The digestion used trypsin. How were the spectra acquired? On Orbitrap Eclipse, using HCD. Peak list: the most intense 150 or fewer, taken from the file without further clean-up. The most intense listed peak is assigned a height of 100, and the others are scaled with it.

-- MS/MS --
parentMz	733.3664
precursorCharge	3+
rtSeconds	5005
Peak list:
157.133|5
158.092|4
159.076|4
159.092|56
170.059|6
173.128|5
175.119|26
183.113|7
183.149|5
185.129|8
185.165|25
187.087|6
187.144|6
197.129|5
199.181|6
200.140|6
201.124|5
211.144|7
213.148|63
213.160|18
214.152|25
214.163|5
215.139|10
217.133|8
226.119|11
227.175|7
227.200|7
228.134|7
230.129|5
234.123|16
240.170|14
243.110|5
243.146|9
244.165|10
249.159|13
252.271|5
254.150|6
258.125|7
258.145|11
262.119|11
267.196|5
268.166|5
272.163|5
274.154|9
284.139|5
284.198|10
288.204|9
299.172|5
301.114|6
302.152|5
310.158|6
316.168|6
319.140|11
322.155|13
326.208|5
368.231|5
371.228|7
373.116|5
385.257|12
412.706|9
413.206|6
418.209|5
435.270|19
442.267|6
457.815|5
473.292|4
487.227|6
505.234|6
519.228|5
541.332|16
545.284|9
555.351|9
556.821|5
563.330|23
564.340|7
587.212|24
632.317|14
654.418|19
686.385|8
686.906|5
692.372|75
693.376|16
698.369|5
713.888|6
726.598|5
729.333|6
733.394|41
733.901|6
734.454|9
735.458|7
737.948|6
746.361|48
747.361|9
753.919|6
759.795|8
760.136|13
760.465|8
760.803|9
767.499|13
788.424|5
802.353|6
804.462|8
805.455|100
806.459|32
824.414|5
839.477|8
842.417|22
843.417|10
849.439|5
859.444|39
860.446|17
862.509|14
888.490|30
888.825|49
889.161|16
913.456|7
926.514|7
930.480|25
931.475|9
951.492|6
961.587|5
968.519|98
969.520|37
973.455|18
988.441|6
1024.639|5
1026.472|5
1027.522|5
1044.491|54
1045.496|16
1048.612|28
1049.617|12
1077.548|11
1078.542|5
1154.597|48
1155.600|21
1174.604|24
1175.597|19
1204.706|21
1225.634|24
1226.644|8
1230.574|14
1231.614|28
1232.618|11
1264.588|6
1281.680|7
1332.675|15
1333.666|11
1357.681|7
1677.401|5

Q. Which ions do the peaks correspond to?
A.
m/z 175.119: y1
m/z 288.204: y2
m/z 435.270: y3
m/z 563.330: y4
m/z 692.372: y5
m/z 805.455: y6
m/z 968.519: y7
m/z 1154.597: y8
m/z 1225.634: y9
m/z 243.146: b2
m/z 842.417: b8
m/z 973.455: b9
m/z 487.227: b9^2+
m/z 1044.491: b10
m/z 1230.574: b11
m/z 158.092: y1-NH3
m/z 788.424: y6-NH3
m/z 951.492: y7-NH3
m/z 226.119: b2-NH3
m/z 412.706: b8-H2O^2+
m/z 1026.472: b10-H2O
m/z 159.076: int. SA
m/z 230.129: int. AW-CO
m/z 258.125: int. AW
m/z 284.139: int. PW
m/z 159.092: immonium W
m/z 413.206: b8-H2O^2+ isotope
m/z 693.376: y5 isotope
m/z 806.459: y6 isotope
m/z 843.417: b8 isotope
m/z 969.520: y7 isotope
m/z 1045.496: b10 isotope
m/z 1155.600: y8 isotope
m/z 1226.644: y9 isotope

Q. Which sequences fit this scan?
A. NKPWSASAMAWYLEQFLR
Confidence in the match: confident, 99%
Lower-ranked matches: n/a
Probably mixed in: VLASGLLLVTGPFALNSC[+57.0215]PLR (3+), giving b2 213.160, b3 284.198, b4 371.228, y3 385.257, b6 541.332, y4 545.284, y5 632.317, b7 654.418, y6 746.361, b8 767.499, y7 859.444, y8 930.480, b11 1024.639, y9 1077.548, y10 1174.604, y12 1332.675